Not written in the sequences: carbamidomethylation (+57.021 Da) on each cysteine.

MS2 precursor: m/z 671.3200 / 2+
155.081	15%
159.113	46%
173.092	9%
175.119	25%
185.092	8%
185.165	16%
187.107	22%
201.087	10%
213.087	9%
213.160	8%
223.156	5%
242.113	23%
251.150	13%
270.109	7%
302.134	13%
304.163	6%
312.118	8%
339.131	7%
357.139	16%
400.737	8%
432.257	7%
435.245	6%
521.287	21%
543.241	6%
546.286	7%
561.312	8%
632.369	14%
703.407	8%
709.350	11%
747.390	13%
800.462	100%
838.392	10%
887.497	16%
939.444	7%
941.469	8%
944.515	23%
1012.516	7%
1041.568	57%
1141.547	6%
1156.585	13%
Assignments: y1 (175.12), y4 (561.31), y5 (747.39), y7 (941.47), y8 (1012.52), y9 (1141.55), b2 (201.09), b3-H2O (312.12), a2 (173.09), a3 (302.13)
Candidate: AEEAGHWLWSR
How sure: 0.99
Elemental formula: C61H84N18O17; Monoisotopic mass: 1340.6262 Da; Precursor mass error: -0.5 ppm; Intensity explained: 17%; Bonds covered: 6 of 10; Protein match: Plexin-B2 (Plxnb2, A6K7K6); Protein positions: 506-516; Residues the ladder does not order: A1-E2, G5-H6, L8-S10
Looks chimeric with: SVDPGSPASLSGLR, charge 2, m/z 671.85; its peaks: b2 (187.11), y4 (432.26), b6 (543.24), y6 (632.37), y7 (703.41), y8 (800.46), y9 (887.50), y10 (944.52), y11 (1041.57), y12 (1156.59)

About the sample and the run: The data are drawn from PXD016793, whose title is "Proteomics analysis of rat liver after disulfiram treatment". The sample was taken from Rattus norvegicus. Liver homogenized in sodium deoxycholate buffer, reduced/alkylated (TCEP, chloroacetamide), trypsin digested, SDB-RPS StageTip cleanup; nanoLC C18 120 min gradient, Q Exactive HF-X DDA top20 HCD positive mode; MaxQuant LFQ. The sample: strain: Sprague-Dawley; material: liver; treatment: none (standard diet alone); dose: 0 mg/kg body weight; medium: standard diet; time: 12 weeks. The enzyme used for digestion was trypsin. Fragmentation: HCD.